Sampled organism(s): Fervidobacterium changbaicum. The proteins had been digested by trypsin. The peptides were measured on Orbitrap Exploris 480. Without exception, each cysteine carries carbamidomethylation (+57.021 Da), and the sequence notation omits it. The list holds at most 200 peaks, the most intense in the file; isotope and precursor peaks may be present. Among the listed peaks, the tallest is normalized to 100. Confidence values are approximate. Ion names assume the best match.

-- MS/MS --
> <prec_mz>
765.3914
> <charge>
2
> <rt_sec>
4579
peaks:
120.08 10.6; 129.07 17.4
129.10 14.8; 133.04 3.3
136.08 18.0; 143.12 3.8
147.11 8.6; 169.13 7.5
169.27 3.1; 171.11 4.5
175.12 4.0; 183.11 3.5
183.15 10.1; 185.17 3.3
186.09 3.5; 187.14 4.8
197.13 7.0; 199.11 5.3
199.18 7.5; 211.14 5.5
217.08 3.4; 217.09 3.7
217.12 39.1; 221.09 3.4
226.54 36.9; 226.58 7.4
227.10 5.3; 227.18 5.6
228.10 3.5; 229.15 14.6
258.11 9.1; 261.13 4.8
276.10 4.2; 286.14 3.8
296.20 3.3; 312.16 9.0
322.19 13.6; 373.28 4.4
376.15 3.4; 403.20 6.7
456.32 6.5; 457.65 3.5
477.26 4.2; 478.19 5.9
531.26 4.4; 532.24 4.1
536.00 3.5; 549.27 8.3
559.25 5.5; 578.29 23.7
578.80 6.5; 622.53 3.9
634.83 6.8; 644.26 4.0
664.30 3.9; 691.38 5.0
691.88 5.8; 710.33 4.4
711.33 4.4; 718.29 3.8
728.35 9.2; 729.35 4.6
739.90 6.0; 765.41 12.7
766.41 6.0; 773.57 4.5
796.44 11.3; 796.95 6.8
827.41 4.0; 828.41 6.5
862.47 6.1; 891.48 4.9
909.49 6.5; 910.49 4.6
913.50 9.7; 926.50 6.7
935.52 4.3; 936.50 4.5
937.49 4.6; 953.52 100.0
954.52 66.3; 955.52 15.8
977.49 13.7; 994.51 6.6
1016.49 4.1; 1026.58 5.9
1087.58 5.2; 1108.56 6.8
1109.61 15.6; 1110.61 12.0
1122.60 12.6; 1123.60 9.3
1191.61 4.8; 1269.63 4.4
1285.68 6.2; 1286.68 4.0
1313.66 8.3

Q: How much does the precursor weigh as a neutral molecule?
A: 1528.768 Da, where the mass equals 2 times (m/z − 1.00728).

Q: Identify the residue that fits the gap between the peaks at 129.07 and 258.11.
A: The step is 129.04; glutamate (E) has residue mass 129.04 and matches it.

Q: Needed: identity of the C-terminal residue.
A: Threonine, written T.

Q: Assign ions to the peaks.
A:
217.12  y2 +PT
953.52  y8
1109.61  y10 +GV
129.07  b2 +GA
258.11  b3 +E
478.19  b5 +YG
1016.49  b9
1313.66  b12 +VPT
199.11  y2-H2O
935.52  y8-H2O
936.50  y8-NH3
559.25  b6-H2O
136.08  imm Y
954.52  y8 13C
955.52  y8 13C2
1110.61  y10 13C

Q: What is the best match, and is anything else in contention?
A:
* GAEYGVPWRVPTPT (confidence 99%)